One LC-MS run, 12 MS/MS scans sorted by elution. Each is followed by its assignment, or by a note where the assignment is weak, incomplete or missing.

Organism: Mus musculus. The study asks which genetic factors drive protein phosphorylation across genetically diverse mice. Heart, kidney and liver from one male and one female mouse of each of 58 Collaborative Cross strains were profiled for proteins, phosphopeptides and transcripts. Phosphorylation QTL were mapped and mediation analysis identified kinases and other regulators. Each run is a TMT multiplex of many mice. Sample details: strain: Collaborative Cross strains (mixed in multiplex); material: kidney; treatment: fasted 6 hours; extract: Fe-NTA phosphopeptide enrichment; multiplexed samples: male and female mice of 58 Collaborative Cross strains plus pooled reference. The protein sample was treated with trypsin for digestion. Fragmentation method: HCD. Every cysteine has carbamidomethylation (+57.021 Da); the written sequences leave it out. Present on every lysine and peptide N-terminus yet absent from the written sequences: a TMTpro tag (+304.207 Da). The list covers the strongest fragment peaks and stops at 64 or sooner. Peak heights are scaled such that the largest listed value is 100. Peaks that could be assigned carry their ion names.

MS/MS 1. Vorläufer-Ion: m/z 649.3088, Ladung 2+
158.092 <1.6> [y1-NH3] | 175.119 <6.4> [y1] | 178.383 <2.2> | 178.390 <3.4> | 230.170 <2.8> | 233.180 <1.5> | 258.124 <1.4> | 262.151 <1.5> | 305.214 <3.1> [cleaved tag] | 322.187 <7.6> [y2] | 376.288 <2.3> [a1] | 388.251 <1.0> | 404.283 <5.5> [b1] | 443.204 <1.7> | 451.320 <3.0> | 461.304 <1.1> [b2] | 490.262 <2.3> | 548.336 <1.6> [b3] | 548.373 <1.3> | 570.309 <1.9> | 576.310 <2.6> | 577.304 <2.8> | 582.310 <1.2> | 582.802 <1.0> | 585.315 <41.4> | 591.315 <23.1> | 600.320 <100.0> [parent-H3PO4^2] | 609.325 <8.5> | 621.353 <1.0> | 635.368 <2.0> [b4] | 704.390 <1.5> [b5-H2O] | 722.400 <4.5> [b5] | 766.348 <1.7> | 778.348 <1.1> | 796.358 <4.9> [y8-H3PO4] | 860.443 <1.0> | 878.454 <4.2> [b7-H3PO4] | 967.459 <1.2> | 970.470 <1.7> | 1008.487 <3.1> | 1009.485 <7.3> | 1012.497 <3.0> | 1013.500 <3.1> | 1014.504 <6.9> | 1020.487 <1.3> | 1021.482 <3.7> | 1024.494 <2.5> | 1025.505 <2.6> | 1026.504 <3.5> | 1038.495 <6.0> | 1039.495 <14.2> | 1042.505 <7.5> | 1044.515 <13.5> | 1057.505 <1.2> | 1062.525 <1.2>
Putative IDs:
1. VGSSSSS[Phospho]FR, 65%
2. VGSSSS[Phospho]SFR, 20%
3. VGSSS[Phospho]SSFR, 10%
The site of the modification is ambiguous.
From protein: Keratin, type II cytoskeletal 8 (Krt8, P11679); Protein's organism: Mus musculus

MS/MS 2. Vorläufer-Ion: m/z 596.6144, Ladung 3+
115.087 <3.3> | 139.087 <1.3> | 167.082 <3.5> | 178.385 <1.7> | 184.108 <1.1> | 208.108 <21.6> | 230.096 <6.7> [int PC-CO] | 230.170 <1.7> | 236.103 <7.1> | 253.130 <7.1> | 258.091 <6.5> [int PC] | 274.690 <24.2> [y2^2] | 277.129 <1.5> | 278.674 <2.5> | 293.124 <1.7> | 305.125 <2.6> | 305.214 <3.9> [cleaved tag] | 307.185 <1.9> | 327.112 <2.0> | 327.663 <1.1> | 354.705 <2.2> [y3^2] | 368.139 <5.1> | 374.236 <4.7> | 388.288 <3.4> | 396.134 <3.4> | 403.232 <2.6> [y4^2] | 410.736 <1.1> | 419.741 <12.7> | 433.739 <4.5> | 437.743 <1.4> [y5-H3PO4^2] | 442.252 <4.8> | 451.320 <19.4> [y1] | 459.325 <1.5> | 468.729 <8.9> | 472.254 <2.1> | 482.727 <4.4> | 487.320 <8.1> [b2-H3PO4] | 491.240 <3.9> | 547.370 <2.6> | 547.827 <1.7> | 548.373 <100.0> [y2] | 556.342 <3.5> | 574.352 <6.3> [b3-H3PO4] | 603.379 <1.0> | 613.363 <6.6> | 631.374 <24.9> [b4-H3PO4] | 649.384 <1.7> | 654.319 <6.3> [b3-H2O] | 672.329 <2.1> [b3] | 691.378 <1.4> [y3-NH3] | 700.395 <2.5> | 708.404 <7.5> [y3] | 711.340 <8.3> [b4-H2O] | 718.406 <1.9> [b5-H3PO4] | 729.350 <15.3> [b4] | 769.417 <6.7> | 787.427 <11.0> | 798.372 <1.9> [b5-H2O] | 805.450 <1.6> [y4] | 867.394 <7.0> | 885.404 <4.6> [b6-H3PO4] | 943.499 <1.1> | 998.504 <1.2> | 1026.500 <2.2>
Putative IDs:
1. S[Phospho]LSGSS[Phospho]PCPK, 98%
Error: -0.5 ppm; Intensity explained: 60%; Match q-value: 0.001; From protein: Serine/arginine repetitive matrix protein 2 (Srrm2, Q8BTI8); Protein's organism: Mus musculus

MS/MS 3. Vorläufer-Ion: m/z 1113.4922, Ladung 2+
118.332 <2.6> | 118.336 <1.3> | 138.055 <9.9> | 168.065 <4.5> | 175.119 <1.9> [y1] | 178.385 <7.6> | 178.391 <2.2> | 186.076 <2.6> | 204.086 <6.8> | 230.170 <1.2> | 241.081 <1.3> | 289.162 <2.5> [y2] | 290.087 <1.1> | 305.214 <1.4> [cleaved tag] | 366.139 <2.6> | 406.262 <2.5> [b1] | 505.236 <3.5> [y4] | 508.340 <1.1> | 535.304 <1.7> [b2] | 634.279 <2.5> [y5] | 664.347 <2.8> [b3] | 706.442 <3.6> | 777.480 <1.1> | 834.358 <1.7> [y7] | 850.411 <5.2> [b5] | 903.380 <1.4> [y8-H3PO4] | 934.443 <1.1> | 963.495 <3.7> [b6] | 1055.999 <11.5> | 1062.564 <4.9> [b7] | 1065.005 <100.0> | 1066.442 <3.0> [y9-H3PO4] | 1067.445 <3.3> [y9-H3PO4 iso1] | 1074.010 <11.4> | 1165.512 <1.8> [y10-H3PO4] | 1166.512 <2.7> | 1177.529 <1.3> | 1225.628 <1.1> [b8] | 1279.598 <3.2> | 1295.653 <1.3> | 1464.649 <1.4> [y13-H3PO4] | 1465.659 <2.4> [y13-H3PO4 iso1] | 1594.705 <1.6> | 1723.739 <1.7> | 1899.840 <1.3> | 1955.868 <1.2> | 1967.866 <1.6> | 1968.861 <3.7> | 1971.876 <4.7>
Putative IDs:
1. TEEGEIVYS[Phospho]AEESENR, 99%
Error: +0.0 ppm; Intensity explained: 20%; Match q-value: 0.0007; From protein: Heterogeneous nuclear ribonucleoprotein L-like (Hnrnpll, Q921F4); Protein's organism: Mus musculus

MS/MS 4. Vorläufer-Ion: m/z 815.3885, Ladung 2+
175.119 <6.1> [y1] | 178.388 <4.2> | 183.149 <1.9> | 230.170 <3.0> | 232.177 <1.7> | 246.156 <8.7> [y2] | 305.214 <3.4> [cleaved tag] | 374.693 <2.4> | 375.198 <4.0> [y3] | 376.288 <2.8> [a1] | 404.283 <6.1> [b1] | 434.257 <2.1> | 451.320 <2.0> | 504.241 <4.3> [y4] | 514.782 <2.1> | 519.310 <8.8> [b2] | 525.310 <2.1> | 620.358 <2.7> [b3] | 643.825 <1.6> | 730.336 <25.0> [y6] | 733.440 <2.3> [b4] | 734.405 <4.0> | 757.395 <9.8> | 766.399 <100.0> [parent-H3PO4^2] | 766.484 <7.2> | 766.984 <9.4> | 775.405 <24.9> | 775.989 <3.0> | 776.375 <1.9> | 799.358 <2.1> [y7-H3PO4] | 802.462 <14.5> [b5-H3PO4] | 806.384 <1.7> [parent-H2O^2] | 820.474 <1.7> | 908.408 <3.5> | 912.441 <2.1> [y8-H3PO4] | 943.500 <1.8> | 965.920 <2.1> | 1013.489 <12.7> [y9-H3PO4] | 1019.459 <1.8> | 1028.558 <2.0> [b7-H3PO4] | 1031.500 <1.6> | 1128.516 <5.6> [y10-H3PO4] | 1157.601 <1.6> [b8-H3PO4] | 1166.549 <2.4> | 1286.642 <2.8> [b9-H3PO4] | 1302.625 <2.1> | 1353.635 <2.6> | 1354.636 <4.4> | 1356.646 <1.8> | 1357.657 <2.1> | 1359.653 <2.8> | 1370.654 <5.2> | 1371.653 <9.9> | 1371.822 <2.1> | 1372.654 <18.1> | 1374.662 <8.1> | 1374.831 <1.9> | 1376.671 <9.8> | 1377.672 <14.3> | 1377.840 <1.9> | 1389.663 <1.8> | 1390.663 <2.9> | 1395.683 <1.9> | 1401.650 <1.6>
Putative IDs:
1. VDTLS[Phospho]PEEEAR, 99%
Error: +0.3 ppm; Intensity explained: 53%; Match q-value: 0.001; From protein: Cell growth regulator with EF hand domain protein 1 (Cgref1, Q8R1U2); Protein's organism: Mus musculus

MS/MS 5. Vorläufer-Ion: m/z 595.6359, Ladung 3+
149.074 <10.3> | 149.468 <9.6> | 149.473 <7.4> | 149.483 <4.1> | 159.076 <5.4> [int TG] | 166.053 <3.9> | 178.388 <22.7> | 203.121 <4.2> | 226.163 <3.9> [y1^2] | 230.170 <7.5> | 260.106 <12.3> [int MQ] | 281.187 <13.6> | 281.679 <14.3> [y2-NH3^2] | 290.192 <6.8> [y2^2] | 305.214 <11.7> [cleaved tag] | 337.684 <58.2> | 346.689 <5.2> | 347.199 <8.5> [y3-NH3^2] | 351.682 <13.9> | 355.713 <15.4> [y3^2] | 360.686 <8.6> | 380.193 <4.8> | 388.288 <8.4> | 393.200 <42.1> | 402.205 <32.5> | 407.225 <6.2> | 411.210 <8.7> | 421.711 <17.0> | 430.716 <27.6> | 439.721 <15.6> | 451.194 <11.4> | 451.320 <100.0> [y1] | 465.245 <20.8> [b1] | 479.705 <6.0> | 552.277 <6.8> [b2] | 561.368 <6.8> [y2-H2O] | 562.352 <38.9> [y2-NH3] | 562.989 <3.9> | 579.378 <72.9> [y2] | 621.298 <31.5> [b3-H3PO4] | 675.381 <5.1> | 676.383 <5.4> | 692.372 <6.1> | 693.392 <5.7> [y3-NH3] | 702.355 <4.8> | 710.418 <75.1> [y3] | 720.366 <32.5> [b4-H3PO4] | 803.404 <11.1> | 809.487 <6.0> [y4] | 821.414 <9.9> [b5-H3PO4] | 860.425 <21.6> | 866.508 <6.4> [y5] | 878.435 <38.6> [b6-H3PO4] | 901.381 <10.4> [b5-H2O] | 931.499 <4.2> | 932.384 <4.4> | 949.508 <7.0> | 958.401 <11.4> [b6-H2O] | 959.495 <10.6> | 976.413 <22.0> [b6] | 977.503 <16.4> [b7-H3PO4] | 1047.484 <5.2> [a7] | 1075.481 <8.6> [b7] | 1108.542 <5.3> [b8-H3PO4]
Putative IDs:
1. CSS[Phospho]VTGVMQK, 95%
2. CS[Phospho]SVTGVMQK, 5%
The site of the modification is ambiguous.
Error: -0.0 ppm; Intensity explained: 58%; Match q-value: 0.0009; From protein: TBC1 domain family member 4 (Tbc1d4, Q8BYJ6); Protein's organism: Mus musculus

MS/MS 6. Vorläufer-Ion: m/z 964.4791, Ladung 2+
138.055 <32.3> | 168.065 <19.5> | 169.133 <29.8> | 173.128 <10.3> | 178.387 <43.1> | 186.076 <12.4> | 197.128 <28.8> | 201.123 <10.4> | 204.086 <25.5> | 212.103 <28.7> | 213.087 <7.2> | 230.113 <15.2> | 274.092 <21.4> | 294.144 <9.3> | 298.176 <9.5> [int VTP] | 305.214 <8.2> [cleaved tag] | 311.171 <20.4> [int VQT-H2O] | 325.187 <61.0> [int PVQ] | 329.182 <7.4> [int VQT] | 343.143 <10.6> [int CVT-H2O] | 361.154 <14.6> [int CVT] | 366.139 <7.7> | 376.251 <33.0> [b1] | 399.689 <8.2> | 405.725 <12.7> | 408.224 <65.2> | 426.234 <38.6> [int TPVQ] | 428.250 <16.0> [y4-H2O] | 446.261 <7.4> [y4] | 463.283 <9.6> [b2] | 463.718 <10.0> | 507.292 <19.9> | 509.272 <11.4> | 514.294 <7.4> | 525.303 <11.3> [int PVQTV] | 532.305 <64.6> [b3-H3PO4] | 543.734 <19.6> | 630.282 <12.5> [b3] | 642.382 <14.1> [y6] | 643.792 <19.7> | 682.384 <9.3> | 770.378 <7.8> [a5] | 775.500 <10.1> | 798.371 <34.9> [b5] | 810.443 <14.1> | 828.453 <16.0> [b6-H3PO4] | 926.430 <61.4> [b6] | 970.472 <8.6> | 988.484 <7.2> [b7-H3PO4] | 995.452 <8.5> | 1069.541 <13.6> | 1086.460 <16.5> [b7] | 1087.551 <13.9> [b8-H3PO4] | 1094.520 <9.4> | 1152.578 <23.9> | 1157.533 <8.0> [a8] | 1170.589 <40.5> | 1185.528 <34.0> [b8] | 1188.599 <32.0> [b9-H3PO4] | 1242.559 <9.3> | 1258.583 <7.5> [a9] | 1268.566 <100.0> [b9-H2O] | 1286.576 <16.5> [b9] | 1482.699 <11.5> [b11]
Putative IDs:
1. ASS[Phospho]PAQCVTPVQTVV, 98%
Error: -0.5 ppm; Intensity explained: 53%

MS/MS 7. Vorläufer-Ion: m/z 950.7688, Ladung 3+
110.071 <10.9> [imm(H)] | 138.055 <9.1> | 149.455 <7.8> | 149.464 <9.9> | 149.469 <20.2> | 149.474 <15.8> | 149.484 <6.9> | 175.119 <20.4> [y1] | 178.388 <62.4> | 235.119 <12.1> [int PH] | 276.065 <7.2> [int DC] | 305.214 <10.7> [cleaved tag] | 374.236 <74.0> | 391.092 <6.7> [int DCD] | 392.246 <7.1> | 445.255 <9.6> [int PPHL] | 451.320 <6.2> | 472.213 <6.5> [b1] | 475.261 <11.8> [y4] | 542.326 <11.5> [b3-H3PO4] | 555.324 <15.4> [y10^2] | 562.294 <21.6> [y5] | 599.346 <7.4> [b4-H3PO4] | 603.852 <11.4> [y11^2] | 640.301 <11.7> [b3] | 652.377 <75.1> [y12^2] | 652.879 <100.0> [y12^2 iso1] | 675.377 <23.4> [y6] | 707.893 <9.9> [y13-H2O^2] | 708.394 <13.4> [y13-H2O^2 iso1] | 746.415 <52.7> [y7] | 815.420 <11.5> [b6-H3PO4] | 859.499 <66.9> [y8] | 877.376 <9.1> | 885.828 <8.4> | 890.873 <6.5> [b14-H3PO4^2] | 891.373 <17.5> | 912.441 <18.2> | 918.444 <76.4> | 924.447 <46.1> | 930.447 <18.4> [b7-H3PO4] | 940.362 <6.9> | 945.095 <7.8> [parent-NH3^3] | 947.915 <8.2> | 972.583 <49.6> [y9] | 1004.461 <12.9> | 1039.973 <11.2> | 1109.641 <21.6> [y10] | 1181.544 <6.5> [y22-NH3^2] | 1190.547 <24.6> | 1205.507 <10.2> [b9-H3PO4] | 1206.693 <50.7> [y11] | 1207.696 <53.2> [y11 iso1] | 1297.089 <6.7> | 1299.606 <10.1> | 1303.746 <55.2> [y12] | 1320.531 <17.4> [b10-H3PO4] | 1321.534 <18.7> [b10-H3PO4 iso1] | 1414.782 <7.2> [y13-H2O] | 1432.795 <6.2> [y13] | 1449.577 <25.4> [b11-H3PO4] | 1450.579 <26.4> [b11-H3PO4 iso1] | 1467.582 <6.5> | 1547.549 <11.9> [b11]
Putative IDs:
1. S[Phospho]PAGSEDCDDEPPHLIALSSVNR, 99%
Error: -0.6 ppm; Intensity explained: 66%; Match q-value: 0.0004; From protein: Serine/threonine-protein kinase RIO2 (Riok2, Q9CQS5); Protein's organism: Mus musculus

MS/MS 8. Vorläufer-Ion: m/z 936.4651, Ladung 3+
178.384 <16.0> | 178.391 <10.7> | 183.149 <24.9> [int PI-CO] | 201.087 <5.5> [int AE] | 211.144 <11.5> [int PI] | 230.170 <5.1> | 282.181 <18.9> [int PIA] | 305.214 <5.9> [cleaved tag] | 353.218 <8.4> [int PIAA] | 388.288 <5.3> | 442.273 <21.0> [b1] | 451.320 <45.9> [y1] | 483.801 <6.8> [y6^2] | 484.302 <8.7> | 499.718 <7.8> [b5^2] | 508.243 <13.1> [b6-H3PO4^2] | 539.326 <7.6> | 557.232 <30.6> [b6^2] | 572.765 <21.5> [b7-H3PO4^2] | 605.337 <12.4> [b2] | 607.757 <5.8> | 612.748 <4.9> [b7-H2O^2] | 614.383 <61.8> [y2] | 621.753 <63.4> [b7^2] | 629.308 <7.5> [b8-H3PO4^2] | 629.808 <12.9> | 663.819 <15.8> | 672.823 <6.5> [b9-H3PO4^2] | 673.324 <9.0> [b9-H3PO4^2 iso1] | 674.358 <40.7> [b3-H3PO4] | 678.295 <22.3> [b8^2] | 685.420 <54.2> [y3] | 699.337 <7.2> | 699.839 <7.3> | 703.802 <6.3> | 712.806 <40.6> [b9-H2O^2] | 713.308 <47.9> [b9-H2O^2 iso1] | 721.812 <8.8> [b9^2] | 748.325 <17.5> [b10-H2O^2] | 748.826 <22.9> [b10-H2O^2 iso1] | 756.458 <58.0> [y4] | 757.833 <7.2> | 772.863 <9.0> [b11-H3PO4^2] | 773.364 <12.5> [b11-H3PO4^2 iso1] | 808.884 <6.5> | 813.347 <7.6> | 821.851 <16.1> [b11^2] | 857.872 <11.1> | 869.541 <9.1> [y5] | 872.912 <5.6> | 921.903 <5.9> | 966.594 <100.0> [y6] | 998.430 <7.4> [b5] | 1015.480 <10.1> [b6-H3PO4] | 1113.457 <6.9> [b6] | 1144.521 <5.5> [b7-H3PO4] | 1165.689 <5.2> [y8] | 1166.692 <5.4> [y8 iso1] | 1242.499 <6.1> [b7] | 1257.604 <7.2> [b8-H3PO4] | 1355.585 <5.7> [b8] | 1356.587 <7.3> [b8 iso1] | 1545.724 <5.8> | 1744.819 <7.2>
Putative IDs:
1. HYS[Phospho]PEDELSAEAQPIAAYK, 99%
Error: +0.8 ppm; Intensity explained: 85%

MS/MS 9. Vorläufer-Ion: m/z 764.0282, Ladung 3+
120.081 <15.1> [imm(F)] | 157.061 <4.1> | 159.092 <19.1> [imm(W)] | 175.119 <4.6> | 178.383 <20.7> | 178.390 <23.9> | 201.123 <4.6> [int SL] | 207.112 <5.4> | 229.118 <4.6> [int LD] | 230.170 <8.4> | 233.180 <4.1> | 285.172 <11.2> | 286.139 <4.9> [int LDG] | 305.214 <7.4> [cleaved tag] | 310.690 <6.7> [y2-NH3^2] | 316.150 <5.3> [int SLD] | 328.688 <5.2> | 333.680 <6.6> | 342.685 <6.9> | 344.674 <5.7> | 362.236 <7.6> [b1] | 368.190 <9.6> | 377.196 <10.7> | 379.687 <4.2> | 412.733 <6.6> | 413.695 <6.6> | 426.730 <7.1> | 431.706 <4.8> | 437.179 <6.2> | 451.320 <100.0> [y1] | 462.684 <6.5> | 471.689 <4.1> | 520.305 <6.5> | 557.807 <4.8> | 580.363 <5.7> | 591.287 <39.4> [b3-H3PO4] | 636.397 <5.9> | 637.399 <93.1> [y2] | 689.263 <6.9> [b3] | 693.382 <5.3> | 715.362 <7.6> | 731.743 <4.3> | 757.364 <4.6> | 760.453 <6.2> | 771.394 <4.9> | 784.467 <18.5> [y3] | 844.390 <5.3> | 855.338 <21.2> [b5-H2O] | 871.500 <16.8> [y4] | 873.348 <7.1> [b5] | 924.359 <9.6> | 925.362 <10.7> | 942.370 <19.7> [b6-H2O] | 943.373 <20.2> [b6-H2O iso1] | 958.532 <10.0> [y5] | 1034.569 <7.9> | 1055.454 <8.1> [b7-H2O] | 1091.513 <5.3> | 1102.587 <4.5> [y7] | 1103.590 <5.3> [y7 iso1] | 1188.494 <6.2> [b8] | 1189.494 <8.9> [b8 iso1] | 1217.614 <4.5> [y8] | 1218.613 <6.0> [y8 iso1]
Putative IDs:
1. GCS[Phospho]PSSLDGSSSFWK, 99%
Error: -0.3 ppm; Intensity explained: 64%; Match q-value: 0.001; From protein: Protein TASOR 2 (Tasor2, Q5DTT3); Protein's organism: Mus musculus

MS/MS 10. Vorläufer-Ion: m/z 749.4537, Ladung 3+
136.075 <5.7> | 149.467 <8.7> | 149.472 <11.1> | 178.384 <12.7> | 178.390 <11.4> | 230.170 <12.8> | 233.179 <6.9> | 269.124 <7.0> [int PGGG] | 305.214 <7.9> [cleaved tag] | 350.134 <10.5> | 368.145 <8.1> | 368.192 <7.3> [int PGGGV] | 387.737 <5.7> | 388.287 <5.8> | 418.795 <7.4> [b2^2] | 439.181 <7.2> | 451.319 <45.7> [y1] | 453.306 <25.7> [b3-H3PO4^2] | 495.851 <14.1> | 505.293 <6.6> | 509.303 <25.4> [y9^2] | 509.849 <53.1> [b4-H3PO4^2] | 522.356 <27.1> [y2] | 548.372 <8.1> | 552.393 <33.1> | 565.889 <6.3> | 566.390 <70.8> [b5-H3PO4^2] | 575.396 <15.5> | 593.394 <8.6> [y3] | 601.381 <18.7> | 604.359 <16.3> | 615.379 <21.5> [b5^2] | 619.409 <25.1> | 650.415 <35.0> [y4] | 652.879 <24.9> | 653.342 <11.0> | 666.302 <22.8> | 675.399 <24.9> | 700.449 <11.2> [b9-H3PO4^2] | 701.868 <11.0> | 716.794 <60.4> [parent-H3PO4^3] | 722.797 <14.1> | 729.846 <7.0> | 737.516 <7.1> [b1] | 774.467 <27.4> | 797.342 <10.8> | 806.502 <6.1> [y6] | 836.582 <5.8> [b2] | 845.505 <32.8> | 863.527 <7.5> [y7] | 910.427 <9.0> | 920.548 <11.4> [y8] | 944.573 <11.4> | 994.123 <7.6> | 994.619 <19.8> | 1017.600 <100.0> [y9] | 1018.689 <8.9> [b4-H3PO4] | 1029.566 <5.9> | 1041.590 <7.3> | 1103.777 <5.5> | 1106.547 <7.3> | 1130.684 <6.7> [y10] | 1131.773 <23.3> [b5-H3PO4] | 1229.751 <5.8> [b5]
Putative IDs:
1. KVS[Phospho]LLPGGGVGAAK, 99%
Error: +0.5 ppm; Intensity explained: 54%; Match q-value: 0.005; From protein: Rho guanine nucleotide exchange factor 11 (Arhgef11, Q68FM7); Protein's organism: Mus musculus

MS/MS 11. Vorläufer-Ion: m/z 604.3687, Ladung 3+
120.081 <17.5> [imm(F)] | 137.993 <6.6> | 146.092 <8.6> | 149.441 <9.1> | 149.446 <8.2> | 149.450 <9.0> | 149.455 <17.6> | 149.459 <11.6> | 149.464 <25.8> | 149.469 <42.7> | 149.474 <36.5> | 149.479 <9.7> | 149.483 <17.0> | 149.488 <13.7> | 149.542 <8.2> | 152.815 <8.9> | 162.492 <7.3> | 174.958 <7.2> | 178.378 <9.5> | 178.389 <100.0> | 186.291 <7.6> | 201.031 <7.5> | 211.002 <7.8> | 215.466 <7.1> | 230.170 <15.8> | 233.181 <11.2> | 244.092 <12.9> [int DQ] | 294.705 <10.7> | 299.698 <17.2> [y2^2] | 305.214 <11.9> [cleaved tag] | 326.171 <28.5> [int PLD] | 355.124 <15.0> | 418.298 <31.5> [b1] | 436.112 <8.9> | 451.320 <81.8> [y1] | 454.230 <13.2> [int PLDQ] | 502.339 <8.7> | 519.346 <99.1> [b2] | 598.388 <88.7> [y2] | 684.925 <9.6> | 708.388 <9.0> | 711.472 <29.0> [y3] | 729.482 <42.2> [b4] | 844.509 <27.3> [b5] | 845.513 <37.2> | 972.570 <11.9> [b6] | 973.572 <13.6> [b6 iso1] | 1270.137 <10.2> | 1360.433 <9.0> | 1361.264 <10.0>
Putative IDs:
1. LTPLDQQLFK, 99%
Error: -0.4 ppm; Intensity explained: 49%; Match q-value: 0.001; From protein: Glycine N-acyltransferase-like protein Keg1 (Keg1, Q9DCY0); Protein's organism: Mus musculus

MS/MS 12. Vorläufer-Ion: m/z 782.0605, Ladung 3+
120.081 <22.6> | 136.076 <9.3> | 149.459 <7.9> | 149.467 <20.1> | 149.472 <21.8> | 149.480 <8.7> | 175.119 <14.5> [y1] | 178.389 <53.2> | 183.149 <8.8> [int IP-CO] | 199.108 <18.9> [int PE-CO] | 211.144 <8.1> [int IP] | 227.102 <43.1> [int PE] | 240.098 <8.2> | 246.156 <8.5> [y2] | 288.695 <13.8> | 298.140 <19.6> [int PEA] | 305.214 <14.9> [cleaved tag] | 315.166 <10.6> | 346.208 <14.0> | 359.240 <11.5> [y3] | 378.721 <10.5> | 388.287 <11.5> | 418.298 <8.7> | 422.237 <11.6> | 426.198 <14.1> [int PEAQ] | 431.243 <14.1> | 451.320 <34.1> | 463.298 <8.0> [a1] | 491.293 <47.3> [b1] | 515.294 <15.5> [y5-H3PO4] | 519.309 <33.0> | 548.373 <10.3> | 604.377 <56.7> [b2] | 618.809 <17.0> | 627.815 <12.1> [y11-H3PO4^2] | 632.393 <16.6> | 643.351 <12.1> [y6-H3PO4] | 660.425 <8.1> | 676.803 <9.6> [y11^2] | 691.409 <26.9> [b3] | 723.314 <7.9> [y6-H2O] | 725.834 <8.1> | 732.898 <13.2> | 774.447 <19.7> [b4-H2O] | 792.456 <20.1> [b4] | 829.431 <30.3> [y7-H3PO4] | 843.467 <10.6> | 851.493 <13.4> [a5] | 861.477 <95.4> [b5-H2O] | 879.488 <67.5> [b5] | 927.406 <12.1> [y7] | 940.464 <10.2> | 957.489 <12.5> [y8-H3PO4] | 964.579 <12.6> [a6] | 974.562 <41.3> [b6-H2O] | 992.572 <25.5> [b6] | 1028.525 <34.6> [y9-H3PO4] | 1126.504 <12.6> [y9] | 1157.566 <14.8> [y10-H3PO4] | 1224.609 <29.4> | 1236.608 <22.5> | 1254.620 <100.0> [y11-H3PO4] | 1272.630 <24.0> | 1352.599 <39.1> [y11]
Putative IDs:
1. WLSTSIPEAQWQSS[Phospho]LAR, 70%
2. WLSTSIPEAQWQS[Phospho]SLAR, 30%
The site of the modification is ambiguous.
From protein: Fatty acid synthase (Fasn, P19096); Protein's organism: Mus musculus